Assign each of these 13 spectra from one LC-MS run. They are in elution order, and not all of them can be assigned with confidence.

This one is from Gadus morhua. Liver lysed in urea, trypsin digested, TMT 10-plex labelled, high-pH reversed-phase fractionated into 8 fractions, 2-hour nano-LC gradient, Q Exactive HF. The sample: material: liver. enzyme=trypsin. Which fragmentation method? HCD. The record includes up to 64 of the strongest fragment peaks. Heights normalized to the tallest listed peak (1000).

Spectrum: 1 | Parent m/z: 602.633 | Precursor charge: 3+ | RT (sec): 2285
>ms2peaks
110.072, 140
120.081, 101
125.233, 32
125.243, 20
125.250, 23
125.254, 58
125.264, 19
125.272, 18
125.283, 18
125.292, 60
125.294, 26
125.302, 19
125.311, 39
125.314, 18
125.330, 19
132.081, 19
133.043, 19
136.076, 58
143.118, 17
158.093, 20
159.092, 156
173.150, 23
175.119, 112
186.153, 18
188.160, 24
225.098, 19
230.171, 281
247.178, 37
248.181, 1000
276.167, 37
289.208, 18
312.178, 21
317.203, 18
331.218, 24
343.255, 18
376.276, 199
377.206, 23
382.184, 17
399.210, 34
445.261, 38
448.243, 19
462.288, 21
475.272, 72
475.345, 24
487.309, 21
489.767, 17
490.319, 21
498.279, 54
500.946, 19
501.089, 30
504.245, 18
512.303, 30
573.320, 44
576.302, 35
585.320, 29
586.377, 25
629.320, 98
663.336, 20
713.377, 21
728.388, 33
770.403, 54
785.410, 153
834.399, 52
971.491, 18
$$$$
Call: [TMT6plex]-M[Oxidation]AQSNGWGVMVSHR isolated at M+1 (99%)
Peaks accounted for: 230.171: tag ion; 159.092: immonium W; 785.410: y7; 110.072: immonium H; 175.119: y1; 629.320: y5; 770.403: b6-CH4SO; 498.279: y4; 834.399: b6; 576.302: b3; 399.210: y3; 728.388: y6; 512.303: b3-CH4SO; 377.206: b1; 312.178: y2; 713.377: b5-CH4SO; 158.093: y1-NH3; 663.336: b4; 448.243: b2; 971.491: y8; 382.184: y3-NH3

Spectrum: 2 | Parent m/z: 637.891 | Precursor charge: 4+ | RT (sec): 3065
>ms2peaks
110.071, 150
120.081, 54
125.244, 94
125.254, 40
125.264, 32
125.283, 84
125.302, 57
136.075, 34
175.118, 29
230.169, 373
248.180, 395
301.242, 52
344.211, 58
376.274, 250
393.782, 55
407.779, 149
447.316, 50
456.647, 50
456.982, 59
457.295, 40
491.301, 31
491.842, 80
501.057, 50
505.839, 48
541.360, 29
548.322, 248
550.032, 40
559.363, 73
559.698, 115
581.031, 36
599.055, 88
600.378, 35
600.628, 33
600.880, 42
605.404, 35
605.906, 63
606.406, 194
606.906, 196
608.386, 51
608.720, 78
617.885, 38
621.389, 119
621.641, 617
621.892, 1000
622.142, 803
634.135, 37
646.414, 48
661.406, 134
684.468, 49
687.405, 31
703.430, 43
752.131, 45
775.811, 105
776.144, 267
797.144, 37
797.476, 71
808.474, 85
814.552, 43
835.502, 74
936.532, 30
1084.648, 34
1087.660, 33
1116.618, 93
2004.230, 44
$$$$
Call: [TMT6plex]-NLK[TMT6plex]PVK[TMT6plex]PM[Oxidation]QFLGDK[TMT6plex] isolated at M+1 (95%)
Peaks accounted for: 621.892: parent-CH4SO++++ M+1; 622.142: parent-CH4SO++++ M+2; 621.641: parent-CH4SO++++; 230.169: tag ion; 376.274: y1; 548.322: y3; 407.779: b3++; 661.406: y4; 1116.618: y8-CH4SO; 808.474: y5; 456.982: b6+++ M+1; 344.211: b1; 120.081: immonium F; 456.647: b6+++; 684.468: b6++; 505.839: b5++; 814.552: b3; 457.295: b2; 491.301: y2; 936.532: y6

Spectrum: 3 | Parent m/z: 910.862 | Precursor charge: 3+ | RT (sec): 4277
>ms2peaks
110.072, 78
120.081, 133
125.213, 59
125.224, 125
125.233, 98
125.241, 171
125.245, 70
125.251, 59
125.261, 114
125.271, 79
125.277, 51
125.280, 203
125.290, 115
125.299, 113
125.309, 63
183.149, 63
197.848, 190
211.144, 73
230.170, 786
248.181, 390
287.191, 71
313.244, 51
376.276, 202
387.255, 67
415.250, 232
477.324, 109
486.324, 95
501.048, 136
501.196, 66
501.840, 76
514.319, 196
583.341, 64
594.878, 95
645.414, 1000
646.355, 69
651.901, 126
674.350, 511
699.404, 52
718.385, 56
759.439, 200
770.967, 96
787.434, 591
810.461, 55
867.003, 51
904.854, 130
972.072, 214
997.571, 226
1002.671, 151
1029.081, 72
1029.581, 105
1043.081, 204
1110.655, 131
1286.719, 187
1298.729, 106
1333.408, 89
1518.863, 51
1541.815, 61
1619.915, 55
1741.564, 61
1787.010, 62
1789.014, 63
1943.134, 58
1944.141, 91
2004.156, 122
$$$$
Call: [TMT6plex]-GQVC[Carbamidomethyl]LPIITSENWK[TMT6plex]PATK[TMT6plex] isolated at M+1 (99%)
Peaks accounted for: 645.414: y4; 230.170: tag ion; 787.434: b5; 674.350: b4; 415.250: b2; 997.571: b7; 972.072: y13++; 1043.081: b14++; 376.276: y1; 759.439: a5; 514.319: b3; 1002.671: y5; 1110.655: b8; 904.854: parent-NH3+++; 651.901: y7++; 477.324: y2; 1298.729: b10; 594.878: y6++; 486.324: a3; 1944.141: y13 M+1; 501.840: y5++; 211.144: int(LP); 287.191: b1; 646.355: a4; 387.255: a2; 183.149: int(LP-CO); 1541.815: b12; 1943.134: y13; 810.461: y10++; 1619.915: y10; 867.003: y11++; 1518.863: y9

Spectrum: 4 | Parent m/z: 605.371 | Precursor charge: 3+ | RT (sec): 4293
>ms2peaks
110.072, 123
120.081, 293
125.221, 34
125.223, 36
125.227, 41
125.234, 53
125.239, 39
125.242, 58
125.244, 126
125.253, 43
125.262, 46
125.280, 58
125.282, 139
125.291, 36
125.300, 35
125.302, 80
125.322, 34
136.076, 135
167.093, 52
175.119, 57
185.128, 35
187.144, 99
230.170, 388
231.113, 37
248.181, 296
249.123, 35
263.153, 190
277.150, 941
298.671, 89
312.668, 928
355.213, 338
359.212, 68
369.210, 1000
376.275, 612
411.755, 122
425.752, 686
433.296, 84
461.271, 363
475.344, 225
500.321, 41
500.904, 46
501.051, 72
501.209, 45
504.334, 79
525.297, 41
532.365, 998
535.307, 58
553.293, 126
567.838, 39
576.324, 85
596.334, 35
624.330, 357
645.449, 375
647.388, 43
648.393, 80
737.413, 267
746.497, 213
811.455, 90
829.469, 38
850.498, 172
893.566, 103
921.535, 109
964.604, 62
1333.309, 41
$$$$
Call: [TMT6plex]-EH[Carbamidomethyl]ALLAFTLGVK[TMT6plex] (75%); or something unlisted (25%)
Peaks accounted for: 369.210: b4++; 532.365: y3; 277.150: b2++; 312.668: b3++; 425.752: b5++; 376.275: y1; 230.170: tag ion; 645.449: y4; 461.271: b6++; 624.330: b3; 120.081: immonium F; 737.413: b4; 475.344: y2; 746.497: y5; 850.498: b5; 553.293: b2; 110.072: immonium H; 921.535: b6; 893.566: y6; 576.324: b8-H2O++; 359.212: b1; 964.604: y7; 525.297: a2; 231.113: int(FT-H2O); 249.123: int(FT); 185.128: int(AL); 596.334: a3

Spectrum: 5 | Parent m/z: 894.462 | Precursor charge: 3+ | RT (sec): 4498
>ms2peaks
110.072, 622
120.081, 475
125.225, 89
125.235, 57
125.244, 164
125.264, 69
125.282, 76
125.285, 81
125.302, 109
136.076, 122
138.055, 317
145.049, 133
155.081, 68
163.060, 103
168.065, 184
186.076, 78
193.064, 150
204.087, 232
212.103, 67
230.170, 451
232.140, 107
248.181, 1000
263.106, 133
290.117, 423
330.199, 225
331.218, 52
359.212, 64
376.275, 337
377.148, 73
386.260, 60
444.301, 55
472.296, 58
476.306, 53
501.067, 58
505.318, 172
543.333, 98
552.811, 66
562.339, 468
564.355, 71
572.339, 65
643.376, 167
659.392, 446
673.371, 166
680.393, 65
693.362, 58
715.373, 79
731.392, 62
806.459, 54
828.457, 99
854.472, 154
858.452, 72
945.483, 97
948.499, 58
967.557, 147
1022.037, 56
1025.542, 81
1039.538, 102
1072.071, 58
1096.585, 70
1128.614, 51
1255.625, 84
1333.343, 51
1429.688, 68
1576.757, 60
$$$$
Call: [TMT6plex]-GVWAPNLHFSSPNTDIPALSDGR isolated at M+1 (98%)
Peaks accounted for: 110.072: immonium H; 120.081: immonium F; 230.170: tag ion; 643.376: b4; 854.472: b6; 967.557: b7; 232.140: y2; 828.457: y8; 1255.625: y12; 715.373: y7; 1429.688: y14; 552.811: b8++; 572.339: b3; 386.260: b2; 1576.757: y15

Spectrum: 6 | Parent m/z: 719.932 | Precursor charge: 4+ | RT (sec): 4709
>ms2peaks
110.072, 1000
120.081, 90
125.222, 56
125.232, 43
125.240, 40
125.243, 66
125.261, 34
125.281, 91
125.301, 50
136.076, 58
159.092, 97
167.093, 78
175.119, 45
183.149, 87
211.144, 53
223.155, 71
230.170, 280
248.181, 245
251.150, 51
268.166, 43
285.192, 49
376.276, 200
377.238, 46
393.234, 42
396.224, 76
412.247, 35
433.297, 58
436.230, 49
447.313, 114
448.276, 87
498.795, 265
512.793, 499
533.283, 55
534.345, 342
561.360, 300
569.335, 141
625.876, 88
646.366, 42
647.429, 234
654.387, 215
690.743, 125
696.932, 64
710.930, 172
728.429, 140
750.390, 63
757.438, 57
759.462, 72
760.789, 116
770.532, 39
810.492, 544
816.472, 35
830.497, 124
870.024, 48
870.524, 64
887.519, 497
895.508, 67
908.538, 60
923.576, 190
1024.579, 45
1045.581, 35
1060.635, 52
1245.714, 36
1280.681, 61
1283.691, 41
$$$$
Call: [TMT6plex]-FALPTAGHILGLPIGQHIYLSAK[TMT6plex] isolated at M+1 (99%)
Peaks accounted for: 110.072: immonium H; 810.492: y5; 512.793: b8++; 887.519: b7; 534.345: y3; 561.360: b3; 230.170: tag ion; 647.429: y4; 654.387: b11++; 376.276: y1; 923.576: y6; 710.930: b12++; 569.335: b9++; 728.429: y11++; 830.497: b6; 447.313: y2; 120.081: immonium F; 625.876: b10++; 183.149: int(LP-CO); 448.276: b2; 396.224: int(PIGQ); 759.462: b5; 223.155: int(HI-CO); 870.524: y14++ M+1; 908.538: b16++; 136.076: immonium Y; 533.283: int(PIGQH); 211.144: int(LP); 1060.635: y7; 251.150: int(HI); 436.230: int(IGQH); 870.024: y14++; 377.238: b1; 1024.579: b8; 268.166: int(GLP); 646.366: int(PIGQHI); 1245.714: y9

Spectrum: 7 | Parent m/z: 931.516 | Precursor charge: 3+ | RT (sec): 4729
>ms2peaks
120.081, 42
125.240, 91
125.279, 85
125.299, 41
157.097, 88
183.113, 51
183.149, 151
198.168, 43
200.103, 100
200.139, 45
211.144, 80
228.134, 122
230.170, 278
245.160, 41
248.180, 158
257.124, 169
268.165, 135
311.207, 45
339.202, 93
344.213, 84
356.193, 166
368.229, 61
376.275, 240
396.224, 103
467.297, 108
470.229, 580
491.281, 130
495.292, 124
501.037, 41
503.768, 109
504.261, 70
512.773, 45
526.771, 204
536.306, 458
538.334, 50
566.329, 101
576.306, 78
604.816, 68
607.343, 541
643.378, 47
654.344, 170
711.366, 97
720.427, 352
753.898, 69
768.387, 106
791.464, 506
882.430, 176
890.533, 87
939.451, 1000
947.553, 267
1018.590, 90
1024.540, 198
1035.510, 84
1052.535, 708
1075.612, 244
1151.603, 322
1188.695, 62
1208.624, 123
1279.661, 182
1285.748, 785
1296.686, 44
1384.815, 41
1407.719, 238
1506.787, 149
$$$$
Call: [TMT6plex]-NFYGGNGIVGAQVPLGAGVALAC[Carbamidomethyl]K[TMT6plex] isolated at M+1 (99%)
Peaks accounted for: 939.451: b7; 1285.748: y11; 1052.535: b8; 607.343: y3; 791.464: y5; 536.306: y2; 720.427: y4; 1151.603: b9; 230.170: tag ion; 947.553: y7; 1075.612: y9; 376.275: y1; 1407.719: b12; 1024.540: a8; 1279.661: b11; 882.430: b6; 654.344: b3; 257.124: int(GAQ); 356.193: int(VGAQ); 183.149: int(PL-CO); 1506.787: b13; 268.165: int(PLG); 491.281: b2; 495.292: int(PLGAGV); 1208.624: b10; 228.134: int(QV); 768.387: b5; 396.224: int(AQVP); 200.103: int(AQ); 711.366: b4; 339.202: int(PLGA); 1018.590: y8; 157.097: int(VG); 890.533: y6; 1035.510: b8-NH3; 344.213: b1; 211.144: int(PL); 1188.695: y10; 643.378: y11++; 200.139: int(QV-CO); 120.081: immonium F; 1384.815: y12

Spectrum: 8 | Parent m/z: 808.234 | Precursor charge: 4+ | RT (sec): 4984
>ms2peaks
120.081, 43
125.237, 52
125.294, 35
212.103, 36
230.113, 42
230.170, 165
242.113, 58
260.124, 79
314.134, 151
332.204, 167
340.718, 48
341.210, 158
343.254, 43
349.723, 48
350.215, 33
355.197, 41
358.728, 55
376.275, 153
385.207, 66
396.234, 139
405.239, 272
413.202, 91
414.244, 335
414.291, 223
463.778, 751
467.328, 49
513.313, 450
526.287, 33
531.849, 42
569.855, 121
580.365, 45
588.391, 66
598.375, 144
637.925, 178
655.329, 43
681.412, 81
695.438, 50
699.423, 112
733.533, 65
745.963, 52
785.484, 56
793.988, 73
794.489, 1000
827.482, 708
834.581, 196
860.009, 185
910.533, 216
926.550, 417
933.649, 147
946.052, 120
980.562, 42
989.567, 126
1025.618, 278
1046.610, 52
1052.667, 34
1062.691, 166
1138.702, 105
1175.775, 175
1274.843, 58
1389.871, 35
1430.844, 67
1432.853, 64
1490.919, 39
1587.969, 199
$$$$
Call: [TMT6plex]-LAPSTQVVLLSATMPTDVLEVTK[TMT6plex]K[TMT6plex] isolated at M+1 (99%)
Peaks accounted for: 794.489: y10++; 827.482: b6; 926.550: b7; 1025.618: b8; 414.291: b2; 910.533: y12++; 1587.969: y10; 834.581: y3; 860.009: y11++; 637.925: y7++; 1175.775: y6; 1062.691: y5; 230.170: tag ion; 376.275: y1; 314.134: int(PTD); 933.649: y4; 598.375: b4; 989.567: y14++; 946.052: y13++; 699.423: b5; 1138.702: b9; 413.202: int(PTDV); 681.412: b5-H2O; 260.124: int(SAT); 588.391: y6++; 733.533: y2; 242.113: int(SAT-H2O); 1274.843: y7; 785.484: y10-H2O++; 745.963: y9++; 695.438: y8++; 467.328: y4++; 580.365: b4-H2O; 655.329: int(PTDVLE); 343.254: b1; 980.562: y14-H2O++; 531.849: y5++; 230.113: int(TQ); 1490.919: y9; 212.103: int(TQ-H2O); 1389.871: y8; 526.287: int(PTDVL)

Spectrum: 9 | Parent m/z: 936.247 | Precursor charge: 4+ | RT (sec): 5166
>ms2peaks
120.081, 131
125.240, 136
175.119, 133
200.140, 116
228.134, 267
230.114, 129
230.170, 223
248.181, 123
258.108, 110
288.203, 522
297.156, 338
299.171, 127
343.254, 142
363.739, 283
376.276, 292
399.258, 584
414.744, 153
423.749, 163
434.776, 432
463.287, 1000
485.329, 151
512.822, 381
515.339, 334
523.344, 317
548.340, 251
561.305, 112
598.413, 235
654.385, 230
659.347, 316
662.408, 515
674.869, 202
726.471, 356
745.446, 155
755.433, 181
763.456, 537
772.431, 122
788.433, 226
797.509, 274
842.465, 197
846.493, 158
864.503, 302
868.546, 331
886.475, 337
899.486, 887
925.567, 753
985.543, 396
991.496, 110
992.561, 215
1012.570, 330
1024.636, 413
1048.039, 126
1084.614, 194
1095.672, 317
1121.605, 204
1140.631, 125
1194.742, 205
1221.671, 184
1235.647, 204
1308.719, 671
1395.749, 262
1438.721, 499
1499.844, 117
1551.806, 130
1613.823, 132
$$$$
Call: [TMT6plex]-LTAFTTQENLNLALNSASAIGC[Carbamidomethyl]HVVNIGAQDLR isolated at M+1 (99%)
Peaks accounted for: 763.456: b5; 288.203: y2; 662.408: b4; 1438.721: y13; 985.543: y9; 886.475: y8; 515.339: b3; 659.347: y6; 864.503: b6; 230.170: tag ion; 992.561: b7; 1235.647: b9; 1121.605: b8; 1084.614: y10; 1221.671: y11; 846.493: b6-H2O; 745.446: b5-H2O; 343.254: b1; 175.119: y1; 1613.823: y30++; 120.081: immonium F; 1551.806: y14; 230.114: int(ASA); 299.171: int(NLA); 1048.039: y20++; 772.431: y7; 991.496: y19++

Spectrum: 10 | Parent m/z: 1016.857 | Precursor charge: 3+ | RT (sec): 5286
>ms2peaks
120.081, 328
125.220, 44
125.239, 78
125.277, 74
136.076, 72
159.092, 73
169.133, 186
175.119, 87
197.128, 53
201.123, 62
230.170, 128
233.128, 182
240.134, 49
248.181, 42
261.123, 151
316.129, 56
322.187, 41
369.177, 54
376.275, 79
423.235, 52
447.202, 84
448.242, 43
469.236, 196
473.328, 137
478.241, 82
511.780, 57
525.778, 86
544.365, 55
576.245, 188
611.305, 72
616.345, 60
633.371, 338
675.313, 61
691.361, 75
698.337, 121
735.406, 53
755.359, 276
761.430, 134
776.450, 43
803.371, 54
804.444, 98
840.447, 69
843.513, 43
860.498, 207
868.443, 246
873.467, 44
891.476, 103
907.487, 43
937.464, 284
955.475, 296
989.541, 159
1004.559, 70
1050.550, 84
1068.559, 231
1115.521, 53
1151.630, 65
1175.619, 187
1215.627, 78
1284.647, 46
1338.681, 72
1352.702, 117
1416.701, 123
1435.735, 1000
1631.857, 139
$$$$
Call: [TMT6plex]-AM[Oxidation]YSGISLFSNPVPYWEVQPITFR isolated at M+1 (99%)
Peaks accounted for: 1435.735: y11; 633.371: y5; 120.081: immonium F; 955.475: b7; 937.464: b7-H2O; 755.359: b5; 868.443: b6; 1068.559: b8; 860.498: y7; 576.245: int(PYWE); 1175.619: y9; 169.133: int(PV-CO); 233.128: int(PY-CO); 989.541: y8; 261.123: int(PY); 1631.857: y13; 761.430: y6; 230.170: tag ion; 1416.701: b11; 698.337: b4; 1352.702: b11-CH4SO; 891.476: b7-CH4SO; 804.444: b6-CH4SO; 175.119: y1; 1050.550: b8-H2O; 447.202: int(PYW); 1215.627: b9; 691.361: b5-CH4SO; 159.092: immonium W; 136.076: immonium Y; 611.305: b3; 1338.681: y10; 1004.559: b8-CH4SO; 840.447: a6; 1151.630: b9-CH4SO; 201.123: int(IS); 675.313: int(PYWEV); 616.345: y5-NH3; 316.129: int(WE); 803.371: int(PYWEVQ); 197.128: int(PV); 423.235: y3; 1284.647: b10-H2O; 448.242: b2; 322.187: y2

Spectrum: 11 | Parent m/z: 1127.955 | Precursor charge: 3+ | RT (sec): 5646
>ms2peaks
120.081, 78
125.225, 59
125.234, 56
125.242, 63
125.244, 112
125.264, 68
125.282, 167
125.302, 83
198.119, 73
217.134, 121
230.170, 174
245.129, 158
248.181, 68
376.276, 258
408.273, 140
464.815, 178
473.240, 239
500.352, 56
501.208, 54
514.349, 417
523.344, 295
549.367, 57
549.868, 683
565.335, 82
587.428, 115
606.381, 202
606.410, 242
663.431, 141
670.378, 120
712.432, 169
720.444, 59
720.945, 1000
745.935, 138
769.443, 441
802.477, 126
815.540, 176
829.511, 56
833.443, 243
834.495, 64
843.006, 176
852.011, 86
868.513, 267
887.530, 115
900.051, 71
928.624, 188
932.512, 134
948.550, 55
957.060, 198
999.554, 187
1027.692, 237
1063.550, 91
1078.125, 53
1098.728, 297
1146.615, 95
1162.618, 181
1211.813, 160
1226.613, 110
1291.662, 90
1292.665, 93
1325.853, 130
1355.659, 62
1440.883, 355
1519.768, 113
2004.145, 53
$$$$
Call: [TMT6plex]-K[TMT6plex]VEIVAINDPFIDLEYMVYM[Oxidation]FK[TMT6plex] isolated at M+1 (99%)
Peaks accounted for: 720.945: b9++; 549.868: b6++; 769.443: y4-CH4SO; 514.349: b5++; 1440.883: b9; 1098.728: b6; 523.344: y2; 868.513: y5-CH4SO; 376.276: y1; 833.443: y4; 606.410: b7++; 473.240: int(DPFI); 1027.692: b5; 606.381: y3-CH4SO; 957.060: b13++; 928.624: b4; 999.554: y6-CH4SO; 1162.618: y7-CH4SO; 464.815: b4++; 843.006: b11++; 815.540: b3; 230.170: tag ion; 712.432: b9-NH3++; 1211.813: b7; 245.129: int(PF); 663.431: b8++; 408.273: b3++; 932.512: y5; 1325.853: b8; 217.134: int(PF-CO); 670.378: y3; 587.428: b1; 1519.768: y10-CH4SO; 1226.613: y7; 1292.665: y8-CH4SO M+1; 1063.550: y6; 1291.662: y8-CH4SO; 120.081: immonium F; 834.495: b11-NH3++; 1355.659: y8; 948.550: b13-NH3++; 1078.125: b15++

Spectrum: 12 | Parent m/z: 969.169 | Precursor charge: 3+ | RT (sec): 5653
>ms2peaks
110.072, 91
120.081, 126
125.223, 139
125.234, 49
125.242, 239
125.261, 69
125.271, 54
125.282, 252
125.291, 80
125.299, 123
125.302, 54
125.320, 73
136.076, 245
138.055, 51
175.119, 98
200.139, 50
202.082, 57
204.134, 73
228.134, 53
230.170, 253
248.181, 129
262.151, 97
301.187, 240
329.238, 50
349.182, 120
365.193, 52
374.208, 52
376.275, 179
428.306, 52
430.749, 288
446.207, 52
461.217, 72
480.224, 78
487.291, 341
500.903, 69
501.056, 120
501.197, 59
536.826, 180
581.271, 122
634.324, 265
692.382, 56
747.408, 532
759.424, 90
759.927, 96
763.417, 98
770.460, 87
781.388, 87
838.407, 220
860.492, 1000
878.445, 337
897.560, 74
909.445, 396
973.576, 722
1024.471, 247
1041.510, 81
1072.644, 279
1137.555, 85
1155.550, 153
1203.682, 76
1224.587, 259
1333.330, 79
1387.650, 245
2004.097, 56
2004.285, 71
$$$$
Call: [TMT6plex]-TTSDLLLVMSNLYSLDAGSLTMSSR isolated at M+1 (99%)
Peaks accounted for: 860.492: b6; 973.576: b7; 747.408: b5; 909.445: y9; 1072.644: b8; 634.324: b4; 1224.587: y12; 230.170: tag ion; 1024.471: y10; 136.076: immonium Y; 1387.650: y13; 838.407: y8; 581.271: y5; 349.182: y3; 175.119: y1; 262.151: y2; 781.388: y7; 1137.555: y11; 480.224: y4; 1203.682: b9; 202.082: int(SN); 228.134: int(NL); 446.207: int(MSNL); 200.139: int(NL-CO)

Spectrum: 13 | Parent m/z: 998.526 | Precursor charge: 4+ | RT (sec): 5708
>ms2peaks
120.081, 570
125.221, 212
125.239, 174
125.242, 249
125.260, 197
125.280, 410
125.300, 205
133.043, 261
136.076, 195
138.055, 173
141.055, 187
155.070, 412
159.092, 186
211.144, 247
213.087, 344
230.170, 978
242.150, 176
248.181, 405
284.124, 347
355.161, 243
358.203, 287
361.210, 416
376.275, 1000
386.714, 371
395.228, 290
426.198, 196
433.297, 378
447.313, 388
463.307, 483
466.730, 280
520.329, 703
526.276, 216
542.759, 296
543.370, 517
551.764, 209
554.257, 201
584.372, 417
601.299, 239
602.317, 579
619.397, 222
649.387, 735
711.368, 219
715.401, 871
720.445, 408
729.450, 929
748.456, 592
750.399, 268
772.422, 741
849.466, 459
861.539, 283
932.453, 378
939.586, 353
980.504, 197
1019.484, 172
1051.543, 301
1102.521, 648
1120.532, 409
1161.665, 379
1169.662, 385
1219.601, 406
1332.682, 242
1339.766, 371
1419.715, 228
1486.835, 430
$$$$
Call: [TMT6plex]-MPSGLGC[Carbamidomethyl]STVLSPDAAAQFAAQIFGLGNHLVWSK[TMT6plex] isolated at M+2 (95%)
Peaks accounted for: 376.275: y1; 230.170: tag ion; 715.401: b5; 772.422: b6; 649.387: y3; 1102.521: b9-H2O; 748.456: y4; 602.317: b4; 120.081: immonium F; 463.307: y2; 1486.835: y11; 361.210: b1; 1120.532: b9; 1219.601: b10; 1169.662: y8; 932.453: b7; 1339.766: y10; 284.124: int(PDA); 213.087: int(PD); 861.539: y5; 133.043: immonium C(cam); 355.161: int(PDAA); 1332.682: b11; 1419.715: b12; 554.257: int(PDAAAQ); 426.198: int(PDAAA); 159.092: immonium W; 242.150: int(QI); 1019.484: b8